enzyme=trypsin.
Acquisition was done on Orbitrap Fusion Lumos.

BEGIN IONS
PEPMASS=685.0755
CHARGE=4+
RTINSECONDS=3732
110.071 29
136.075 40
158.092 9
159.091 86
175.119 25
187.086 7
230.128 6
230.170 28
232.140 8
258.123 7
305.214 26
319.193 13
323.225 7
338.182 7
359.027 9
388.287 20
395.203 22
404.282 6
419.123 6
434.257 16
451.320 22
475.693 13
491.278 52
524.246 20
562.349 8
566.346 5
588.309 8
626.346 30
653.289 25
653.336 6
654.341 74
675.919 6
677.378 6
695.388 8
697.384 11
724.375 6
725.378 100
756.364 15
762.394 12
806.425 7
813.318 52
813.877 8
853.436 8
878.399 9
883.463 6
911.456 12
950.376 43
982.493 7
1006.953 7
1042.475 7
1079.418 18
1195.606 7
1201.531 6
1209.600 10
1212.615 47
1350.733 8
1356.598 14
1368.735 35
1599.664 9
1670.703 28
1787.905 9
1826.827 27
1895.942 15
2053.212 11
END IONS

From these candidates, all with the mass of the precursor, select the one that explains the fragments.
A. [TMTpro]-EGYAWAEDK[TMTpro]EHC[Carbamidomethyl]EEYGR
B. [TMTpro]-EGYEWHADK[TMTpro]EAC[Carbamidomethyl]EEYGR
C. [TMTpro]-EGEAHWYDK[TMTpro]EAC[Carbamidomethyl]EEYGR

(A)

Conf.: 99%
Ions assigned:
- y1, 175.119
- y2, 232.140
- y3, 395.203
- y4, 524.246
- y5, 653.289
- y6, 813.318
- y7, 950.376
- y7++, 475.693
- y8, 1079.418
- y9++, 756.364
- y10++, 813.877
- y11++, 878.399
- y12, 1826.827
- y13++, 1006.953
- y14++, 1042.475
- b1, 434.257
- b2, 491.278
- b3, 654.341
- b4, 725.378
- b5, 911.456
- b6, 982.493
- b10, 1787.905
- y1-NH3, 158.092
- a3, 626.346
- a4, 697.384
- a5, 883.463
- int AW-CO, 230.128
- int AW, 258.123
- int C[Carbamidomethyl]EE, 419.123
- int K[TMTpro]E, 562.349
- int EDK[TMTpro], 677.378
- int EDK[TMTpro]E, 806.425
- imm(H), 110.071
- imm(Y), 136.075
- imm(W), 159.091
- whole tag, 305.214